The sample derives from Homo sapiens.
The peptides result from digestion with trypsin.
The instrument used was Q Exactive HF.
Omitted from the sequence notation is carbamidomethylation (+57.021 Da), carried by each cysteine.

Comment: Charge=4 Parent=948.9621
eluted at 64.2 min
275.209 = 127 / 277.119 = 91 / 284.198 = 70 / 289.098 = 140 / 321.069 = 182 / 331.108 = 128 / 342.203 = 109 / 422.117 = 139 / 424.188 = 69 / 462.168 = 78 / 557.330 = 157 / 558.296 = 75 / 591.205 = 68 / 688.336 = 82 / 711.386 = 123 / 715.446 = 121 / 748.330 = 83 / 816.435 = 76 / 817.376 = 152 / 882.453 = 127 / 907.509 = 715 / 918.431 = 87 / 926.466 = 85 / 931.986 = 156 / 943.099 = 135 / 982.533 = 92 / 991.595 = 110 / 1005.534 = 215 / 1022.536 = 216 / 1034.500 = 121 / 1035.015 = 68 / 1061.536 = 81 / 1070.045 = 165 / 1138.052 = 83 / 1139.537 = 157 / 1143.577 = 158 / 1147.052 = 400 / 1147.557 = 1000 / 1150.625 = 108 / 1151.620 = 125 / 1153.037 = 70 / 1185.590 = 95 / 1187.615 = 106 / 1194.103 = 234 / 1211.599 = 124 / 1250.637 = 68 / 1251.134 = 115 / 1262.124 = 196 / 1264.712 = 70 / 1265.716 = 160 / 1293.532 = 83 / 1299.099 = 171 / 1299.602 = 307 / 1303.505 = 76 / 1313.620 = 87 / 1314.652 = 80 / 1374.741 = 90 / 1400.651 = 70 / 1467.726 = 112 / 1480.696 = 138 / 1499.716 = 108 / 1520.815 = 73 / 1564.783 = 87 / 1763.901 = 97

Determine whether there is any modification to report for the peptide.
Negative.

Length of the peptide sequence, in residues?
Length: 31 residues.

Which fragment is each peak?
275.21: y2 | 711.39: y5 | 907.51: y7 | 1022.54: y8 | 1150.63: y9 | 1520.82: y12 | 1763.90: y14 | 882.45: y14^2 | 931.99: y15^2 | 1005.53: y16^2 | 1070.05: y17^2 | 1143.58: y18^2 | 1194.10: y19^2 | 1250.64: y20^2 | 342.20: b3 | 688.34: b6 | 817.38: b7 | 918.43: b8 | 1293.53: b11 | 1374.74: y11-NH3 | 816.44: y13-NH3^2 | 1061.54: y17-NH3^2 | 1185.59: y19-NH3^2 | 424.19: int FEF | 462.17: int DSQM | 1151.62: y9+i | 1251.13: y20^2+i

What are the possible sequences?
{"LIDSQMETSCQITFEFVDQEQLKDPVCYLKK": "99%"}

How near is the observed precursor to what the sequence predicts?
The calculated m/z comes out at 948.9597, for an error of +2.5 ppm.